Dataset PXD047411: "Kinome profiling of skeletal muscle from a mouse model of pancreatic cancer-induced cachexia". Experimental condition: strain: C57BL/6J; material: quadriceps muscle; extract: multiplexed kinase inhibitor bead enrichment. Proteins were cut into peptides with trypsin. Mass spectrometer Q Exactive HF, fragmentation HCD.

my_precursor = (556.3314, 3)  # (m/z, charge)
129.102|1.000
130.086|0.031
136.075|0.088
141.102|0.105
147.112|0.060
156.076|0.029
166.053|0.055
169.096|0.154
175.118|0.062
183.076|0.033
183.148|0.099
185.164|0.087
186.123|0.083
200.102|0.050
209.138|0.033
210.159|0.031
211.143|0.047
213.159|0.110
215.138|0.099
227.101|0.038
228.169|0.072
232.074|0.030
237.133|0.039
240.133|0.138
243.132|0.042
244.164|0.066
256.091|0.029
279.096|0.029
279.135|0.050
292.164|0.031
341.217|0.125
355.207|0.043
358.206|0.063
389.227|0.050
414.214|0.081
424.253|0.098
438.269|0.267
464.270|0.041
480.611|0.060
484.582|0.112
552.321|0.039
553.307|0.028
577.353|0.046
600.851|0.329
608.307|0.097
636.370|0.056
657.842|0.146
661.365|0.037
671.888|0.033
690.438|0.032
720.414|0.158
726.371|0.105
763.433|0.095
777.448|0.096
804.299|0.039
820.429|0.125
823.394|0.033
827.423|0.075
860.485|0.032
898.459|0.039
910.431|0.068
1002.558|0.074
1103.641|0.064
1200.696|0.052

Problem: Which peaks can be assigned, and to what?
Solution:
147.112  y1+
244.164  y2+
341.217  y3+
438.269  y4+
777.448  y7+
389.227  y7++
1103.641  y10+
552.321  y10++
1200.696  y11+
600.851  y11++
636.370  y12++
671.888  y13++
720.414  y14++
480.611  y14+++
228.169  b2+
129.102  y1-H2O+
130.086  y1-NH3+
210.159  b2-H2O+
211.143  b2-NH3+
240.133  int. PAA
292.164  int. PPP
424.253  int. PPTK

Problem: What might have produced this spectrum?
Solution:
- KVPAAPPTKPEIPPPK: 99%